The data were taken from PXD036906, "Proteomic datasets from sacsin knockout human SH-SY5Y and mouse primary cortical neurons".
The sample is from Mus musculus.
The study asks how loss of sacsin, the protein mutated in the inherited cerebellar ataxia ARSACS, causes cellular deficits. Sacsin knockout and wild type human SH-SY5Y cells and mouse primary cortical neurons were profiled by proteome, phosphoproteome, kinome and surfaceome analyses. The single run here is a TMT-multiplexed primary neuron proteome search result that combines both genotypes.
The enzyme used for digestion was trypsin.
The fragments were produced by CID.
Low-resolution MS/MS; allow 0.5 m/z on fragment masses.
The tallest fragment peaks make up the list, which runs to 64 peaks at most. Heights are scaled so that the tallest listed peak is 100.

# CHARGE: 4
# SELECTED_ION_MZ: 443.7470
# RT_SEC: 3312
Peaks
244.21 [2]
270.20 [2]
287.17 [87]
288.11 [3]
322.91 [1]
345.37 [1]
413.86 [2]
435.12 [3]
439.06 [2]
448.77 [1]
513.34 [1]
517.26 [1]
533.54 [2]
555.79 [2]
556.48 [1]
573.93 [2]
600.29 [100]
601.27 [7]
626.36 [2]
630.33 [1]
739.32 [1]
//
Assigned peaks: no ion series assigned
Likeliest peptide: (tmt)-LVALIHPHQDEDR [0.45]; (tmt)-IVALIHPHQDEDR [0.45]
I/L variants: identical fragment masses.
Measured neutral mass: 1770.959 Da